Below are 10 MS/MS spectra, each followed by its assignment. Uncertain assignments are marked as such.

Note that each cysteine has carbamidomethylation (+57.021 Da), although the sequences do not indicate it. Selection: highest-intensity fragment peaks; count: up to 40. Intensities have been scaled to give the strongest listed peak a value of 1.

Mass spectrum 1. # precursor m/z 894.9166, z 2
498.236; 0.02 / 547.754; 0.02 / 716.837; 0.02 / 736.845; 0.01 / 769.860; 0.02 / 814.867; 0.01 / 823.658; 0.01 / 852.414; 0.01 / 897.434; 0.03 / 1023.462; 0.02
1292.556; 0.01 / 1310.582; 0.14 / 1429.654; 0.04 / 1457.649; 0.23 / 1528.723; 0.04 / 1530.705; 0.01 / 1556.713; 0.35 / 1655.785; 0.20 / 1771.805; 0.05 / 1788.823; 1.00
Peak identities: b8 at 1023.462, b9(2+) +A at 547.754, b11 +TD at 1310.582, b12 +F at 1457.649, b13 +V at 1556.713, b14 +V at 1655.785, b11-18 at 1292.556, b13-18(2+) at 769.860, a12 at 1429.654, a13 at 1528.723, prec at 1788.823
Candidate: HAHGDQYK[hydroxyisobutyryl]ATDFVVD
Reliability: 0.40

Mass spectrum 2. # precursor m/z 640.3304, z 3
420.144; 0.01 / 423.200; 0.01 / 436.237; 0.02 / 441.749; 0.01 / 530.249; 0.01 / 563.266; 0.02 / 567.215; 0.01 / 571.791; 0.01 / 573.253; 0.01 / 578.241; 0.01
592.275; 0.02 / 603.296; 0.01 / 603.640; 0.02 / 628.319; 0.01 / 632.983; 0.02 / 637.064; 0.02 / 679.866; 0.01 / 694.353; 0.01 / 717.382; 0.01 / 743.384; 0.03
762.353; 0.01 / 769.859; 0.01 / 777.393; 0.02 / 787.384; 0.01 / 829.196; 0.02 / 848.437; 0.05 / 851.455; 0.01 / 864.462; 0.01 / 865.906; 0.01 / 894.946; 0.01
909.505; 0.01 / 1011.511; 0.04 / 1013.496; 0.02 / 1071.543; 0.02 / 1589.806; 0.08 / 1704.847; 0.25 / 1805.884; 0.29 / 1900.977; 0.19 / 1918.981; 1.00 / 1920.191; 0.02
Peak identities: y5 at 563.266, y6 +K[hydroxyisobutyryl] at 777.393, y7 +A at 848.437, y8 +Y at 1011.511, y14 at 1589.806, y15 +D at 1704.847, y16 +T at 1805.884, b10 at 1071.543, b11(2+) +A at 571.791, b13(2+) +K[hydroxyisobutyryl]E at 743.384, y16-17(2+) at 894.946, prec at 1918.981
Candidate: ITDSAGHILYAK[hydroxyisobutyryl]EDATK
Reliability: 0.90
Modified residues: hydroxyisobutyrylation on K12
Explained intensity: 76%
Backbone bonds with an ion: 8 of 16
Species: Mus musculus

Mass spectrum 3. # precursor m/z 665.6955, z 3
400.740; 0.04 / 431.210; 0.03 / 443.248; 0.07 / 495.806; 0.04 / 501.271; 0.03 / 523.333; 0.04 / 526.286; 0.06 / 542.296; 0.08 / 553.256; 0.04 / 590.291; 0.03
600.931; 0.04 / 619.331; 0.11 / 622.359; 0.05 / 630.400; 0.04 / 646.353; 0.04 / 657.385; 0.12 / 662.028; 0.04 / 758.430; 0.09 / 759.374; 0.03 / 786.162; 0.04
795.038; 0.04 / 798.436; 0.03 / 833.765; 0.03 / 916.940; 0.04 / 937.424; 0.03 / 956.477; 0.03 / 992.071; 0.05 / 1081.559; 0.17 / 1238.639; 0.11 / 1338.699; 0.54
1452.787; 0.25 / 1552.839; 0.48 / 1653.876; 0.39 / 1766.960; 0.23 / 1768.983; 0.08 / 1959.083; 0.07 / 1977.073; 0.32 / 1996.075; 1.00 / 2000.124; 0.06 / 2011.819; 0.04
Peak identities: y8 at 1081.559, y10(2+) +GV at 619.331, y11 +T at 1338.699, y13 +TL at 1552.839, y14 +T at 1653.876, y15 +I at 1766.960, b4 at 443.248, b6 +TL at 657.385, b7 +T at 758.430, b5-18 at 526.286, DITT internal at 431.210
Candidate: LDITTLTGVPEEHIK[Lactyl]TR
Reliability: 0.35

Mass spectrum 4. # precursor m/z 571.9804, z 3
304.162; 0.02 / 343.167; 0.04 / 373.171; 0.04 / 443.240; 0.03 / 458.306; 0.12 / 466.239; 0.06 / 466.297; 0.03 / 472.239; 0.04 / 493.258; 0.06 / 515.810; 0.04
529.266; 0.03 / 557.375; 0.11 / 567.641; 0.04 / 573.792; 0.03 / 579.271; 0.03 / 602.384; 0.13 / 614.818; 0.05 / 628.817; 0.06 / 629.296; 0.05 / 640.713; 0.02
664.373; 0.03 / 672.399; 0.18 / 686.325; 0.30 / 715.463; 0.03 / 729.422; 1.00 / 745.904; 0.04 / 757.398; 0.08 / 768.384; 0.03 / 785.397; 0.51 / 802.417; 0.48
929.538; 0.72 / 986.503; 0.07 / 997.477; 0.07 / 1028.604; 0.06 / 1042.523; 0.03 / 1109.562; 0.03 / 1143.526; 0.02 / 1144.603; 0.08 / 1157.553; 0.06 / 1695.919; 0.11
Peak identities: y4 at 458.306, y5 +V at 557.375, y6 +D at 672.399, y7 +G at 729.422, y8 +K[Lactyl] at 929.538, y9 +V at 1028.604, b4 at 466.239, b5 +Y at 629.296, b6 +G at 686.325, b7 +V at 785.397, b8(2+) +K[Lactyl] at 493.258, b9 +G at 1042.523, b10 +D at 1157.553, b11(2+) +V at 628.817, a7 at 757.398, K[Lactyl]GD internal at 373.171, VK[Lactyl]GD internal at 472.239
Candidate: THINYGVK[Lactyl]GDVAVIR
Reliability: 0.90
Modified residues: lactylation on K8
Explained intensity: 70%
Backbone bonds with an ion: 8 of 14
Species: Mus musculus

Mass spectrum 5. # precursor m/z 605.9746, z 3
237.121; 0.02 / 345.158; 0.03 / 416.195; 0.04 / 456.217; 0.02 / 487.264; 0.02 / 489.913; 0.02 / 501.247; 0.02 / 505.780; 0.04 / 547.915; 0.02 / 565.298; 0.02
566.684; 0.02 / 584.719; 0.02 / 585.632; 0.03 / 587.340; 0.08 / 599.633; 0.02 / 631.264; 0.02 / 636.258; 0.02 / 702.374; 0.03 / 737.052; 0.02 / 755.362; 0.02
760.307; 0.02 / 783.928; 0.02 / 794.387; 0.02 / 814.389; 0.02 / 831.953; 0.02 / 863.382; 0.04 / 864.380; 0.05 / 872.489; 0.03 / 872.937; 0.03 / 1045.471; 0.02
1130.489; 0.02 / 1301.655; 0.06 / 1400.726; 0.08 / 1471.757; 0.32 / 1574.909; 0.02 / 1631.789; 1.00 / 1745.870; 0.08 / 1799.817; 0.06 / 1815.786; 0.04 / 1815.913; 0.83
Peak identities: y4 at 587.340, y6 +WV at 872.489, y9 +YEH at 1301.655, y10 +V at 1400.726, y11 +A at 1471.757, y12 +C at 1631.789, y13(2+) +L at 872.937, b3 +ALC at 345.158, b4 +A at 416.195, prec at 1815.913
Candidate: ALCAVYEHWVPK[hydroxyisobutyryl]EK
Reliability: 0.80
Other contenders: ALCAVYEHWVPKEK[hydroxyisobutyryl] - 0.05
The fragments leave the site open.
Species: Mus musculus

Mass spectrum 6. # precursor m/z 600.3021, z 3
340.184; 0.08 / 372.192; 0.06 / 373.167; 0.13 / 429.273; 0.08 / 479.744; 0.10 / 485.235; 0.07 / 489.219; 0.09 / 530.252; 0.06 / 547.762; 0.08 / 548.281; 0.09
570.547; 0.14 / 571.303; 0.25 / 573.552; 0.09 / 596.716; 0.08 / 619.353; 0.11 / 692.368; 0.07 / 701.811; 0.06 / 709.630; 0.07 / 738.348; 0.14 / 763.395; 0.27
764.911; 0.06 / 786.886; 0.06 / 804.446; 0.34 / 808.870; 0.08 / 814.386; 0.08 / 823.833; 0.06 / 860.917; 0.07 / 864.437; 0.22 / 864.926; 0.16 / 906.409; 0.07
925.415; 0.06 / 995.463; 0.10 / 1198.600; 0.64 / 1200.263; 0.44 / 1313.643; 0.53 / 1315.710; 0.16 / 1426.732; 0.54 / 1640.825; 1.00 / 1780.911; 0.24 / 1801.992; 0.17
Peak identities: y7 at 804.446, y10 +HWA at 1198.600, y11 +D at 1313.643, y12 +I at 1426.732, y13(2+) +V at 763.395, y14 +D at 1640.825, y15(2+) +S at 864.437, b4 at 373.167, b7 +IDH at 738.348, b9 +WA at 995.463, b8-18 at 906.409, b9-18(2+) at 489.219
Candidate: ASDVIDHWASVEK[hydroxyisobutyryl]AGK
Reliability: 0.70
Other contenders: ASDVIDHWASVEKAGK[hydroxyisobutyryl] - 0.20
The fragments leave the site open.
Species: Mus musculus

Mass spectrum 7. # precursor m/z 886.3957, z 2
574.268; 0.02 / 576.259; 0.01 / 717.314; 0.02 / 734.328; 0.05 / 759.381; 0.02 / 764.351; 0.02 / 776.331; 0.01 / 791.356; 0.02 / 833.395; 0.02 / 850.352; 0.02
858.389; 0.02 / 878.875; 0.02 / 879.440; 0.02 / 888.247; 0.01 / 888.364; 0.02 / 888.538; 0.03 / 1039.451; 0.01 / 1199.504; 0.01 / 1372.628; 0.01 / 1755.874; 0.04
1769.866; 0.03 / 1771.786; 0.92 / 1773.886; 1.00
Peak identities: y7 at 734.328, y8 +V at 833.395, b5 at 574.268, b7 +DS at 776.331, y7-17 at 717.314, prec at 1771.786
Candidate: GMGQK[Lactyl]DSYVGDEAQSK
Reliability: 0.40

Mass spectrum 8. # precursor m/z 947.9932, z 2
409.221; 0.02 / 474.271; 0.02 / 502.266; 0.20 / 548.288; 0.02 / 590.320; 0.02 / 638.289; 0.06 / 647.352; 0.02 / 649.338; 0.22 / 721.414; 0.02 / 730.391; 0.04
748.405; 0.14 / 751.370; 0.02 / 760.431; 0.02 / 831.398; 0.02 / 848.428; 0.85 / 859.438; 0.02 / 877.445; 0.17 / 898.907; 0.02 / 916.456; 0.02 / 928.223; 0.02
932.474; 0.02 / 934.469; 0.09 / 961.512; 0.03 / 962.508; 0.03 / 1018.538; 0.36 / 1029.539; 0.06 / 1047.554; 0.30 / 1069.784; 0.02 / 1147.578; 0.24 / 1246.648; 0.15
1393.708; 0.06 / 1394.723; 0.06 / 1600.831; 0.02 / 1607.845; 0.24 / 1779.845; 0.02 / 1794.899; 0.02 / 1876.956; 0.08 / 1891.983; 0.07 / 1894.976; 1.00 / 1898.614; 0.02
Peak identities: y3 +FSR at 409.221, y5 +ND at 638.289, y6 +I at 751.370, y7 +P at 848.428, y8 +L at 961.512, y9 +G at 1018.538, y10 +E at 1147.578, y11 +V at 1246.648, y12 +F at 1393.708, y13 +K[hydroxyisobutyryl] at 1607.845, b3 +TWK[hydroxyisobutyryl] at 502.266, b4 +F at 649.338, b5 +V at 748.405, b6 +E at 877.445, b7 +G at 934.469, b8 +L at 1047.554, y7-17 at 831.398, b5-18 at 730.391, b6-18 at 859.438, b7-18 at 916.456, b8-18 at 1029.539, a3 at 474.271, prec at 1894.976, WK[hydroxyisobutyryl]F internal at 548.288, K[hydroxyisobutyryl]FVE internal at 590.320, y8 iso1 at 962.508, y12 iso1 at 1394.723
Candidate: TWK[hydroxyisobutyryl]FVEGLPINDFSR
Reliability: 0.90
Modified residues: hydroxyisobutyrylation on K3
Explained intensity: 93%
Backbone bonds with an ion: 10 of 14
Species: Mus musculus

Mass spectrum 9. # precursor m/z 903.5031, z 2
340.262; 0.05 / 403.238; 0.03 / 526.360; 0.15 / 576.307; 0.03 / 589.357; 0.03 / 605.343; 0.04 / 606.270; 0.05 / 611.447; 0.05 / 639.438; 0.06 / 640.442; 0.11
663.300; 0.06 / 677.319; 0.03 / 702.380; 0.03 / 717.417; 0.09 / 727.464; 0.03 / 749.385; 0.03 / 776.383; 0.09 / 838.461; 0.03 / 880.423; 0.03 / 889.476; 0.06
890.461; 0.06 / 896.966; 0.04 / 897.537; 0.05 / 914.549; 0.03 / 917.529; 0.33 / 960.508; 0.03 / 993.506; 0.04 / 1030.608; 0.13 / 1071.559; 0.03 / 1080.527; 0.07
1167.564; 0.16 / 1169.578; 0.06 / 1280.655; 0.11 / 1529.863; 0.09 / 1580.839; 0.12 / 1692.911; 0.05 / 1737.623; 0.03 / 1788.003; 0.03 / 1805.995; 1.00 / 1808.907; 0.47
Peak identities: y4 at 589.357, y5 +Q at 717.417, y7 +SL at 917.529, y8 +I at 1030.608, y13 at 1529.863, y14 +Y at 1692.911, b5 at 606.270, b6 +G at 663.300, b7 +L at 776.383, b8 +I at 889.476, b10-18 at 1071.559, prec at 1805.995
Candidate: IYVDDGLISLQVK[hydroxyisobutyryl]EK
Reliability: 0.70
Other contenders: IYVDDGLISLQVKEK[hydroxyisobutyryl] - 0.20
The fragments leave the site open.
Species: Mus musculus

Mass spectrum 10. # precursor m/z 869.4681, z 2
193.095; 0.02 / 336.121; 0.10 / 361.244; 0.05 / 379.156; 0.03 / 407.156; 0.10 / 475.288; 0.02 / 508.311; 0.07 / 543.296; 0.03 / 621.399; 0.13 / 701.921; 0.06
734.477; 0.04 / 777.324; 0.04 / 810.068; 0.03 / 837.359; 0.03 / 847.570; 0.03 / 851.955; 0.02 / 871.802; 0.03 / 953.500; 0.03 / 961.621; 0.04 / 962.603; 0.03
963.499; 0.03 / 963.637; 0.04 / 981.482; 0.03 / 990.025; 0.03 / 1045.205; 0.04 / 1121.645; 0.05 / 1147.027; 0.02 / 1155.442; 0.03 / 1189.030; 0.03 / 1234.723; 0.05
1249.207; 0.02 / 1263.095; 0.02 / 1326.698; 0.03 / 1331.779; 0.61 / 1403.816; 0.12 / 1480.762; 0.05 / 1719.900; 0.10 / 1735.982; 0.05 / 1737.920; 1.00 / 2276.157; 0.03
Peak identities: y2 +K[hydroxyisobutyryl]K at 361.244, y3 +F at 508.311, y4 +L at 621.399, y5 +I at 734.477, y6 +L at 847.570, y7 +N at 961.621, y8 +C at 1121.645, y9 +L at 1234.723, y10 +P at 1331.779, y11(2+) +A at 701.921, b3 +GYD at 336.121, b4 +A at 407.156, b7 +PLC at 777.324, a2 at 193.095, prec at 1737.920
Candidate: GYDAPLCNLILFK[hydroxyisobutyryl]K
Reliability: 0.75
Other contenders: GYDAPLCNLILFKK[hydroxyisobutyryl] - 0.15
The fragments leave the site open.
Species: Mus musculus

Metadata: Sample organism: Mus musculus. Protease used: trypsin. The data come from timsTOF Pro. The software merged each recognised isotope cluster into one peak at charge 1.